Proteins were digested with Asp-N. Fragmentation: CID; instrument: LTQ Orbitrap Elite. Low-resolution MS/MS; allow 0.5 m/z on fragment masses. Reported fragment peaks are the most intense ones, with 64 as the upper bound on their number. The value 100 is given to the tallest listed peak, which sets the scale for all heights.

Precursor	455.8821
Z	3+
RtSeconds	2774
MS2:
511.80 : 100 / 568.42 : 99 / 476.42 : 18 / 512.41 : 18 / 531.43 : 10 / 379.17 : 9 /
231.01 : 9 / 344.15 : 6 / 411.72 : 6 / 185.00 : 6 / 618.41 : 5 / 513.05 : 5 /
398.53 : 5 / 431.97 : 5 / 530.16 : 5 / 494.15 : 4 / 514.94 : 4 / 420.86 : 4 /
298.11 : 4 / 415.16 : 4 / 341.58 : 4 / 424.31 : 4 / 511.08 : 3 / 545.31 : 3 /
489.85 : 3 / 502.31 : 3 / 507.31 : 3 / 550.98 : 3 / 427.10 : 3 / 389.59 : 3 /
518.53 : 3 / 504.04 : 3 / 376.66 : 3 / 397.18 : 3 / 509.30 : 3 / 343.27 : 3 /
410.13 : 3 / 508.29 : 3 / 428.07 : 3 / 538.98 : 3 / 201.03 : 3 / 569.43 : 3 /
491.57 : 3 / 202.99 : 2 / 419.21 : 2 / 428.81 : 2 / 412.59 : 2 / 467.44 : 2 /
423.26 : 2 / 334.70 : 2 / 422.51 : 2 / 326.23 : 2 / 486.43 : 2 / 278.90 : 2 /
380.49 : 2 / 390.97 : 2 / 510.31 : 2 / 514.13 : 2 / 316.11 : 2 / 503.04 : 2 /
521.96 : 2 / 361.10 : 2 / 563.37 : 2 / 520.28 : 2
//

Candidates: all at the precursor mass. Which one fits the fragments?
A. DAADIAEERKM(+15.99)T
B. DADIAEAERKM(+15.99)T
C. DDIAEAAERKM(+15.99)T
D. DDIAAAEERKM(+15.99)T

C
Matched b and y ions: 2 for A, 5 for B, 10 for C and 8 for D.

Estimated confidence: very strong
Interpreted peaks:
y8++ 476.42
y9++ 511.80
y10++ 568.42
y10+++ 379.17
b2 231.01
b3 344.15
b4 415.16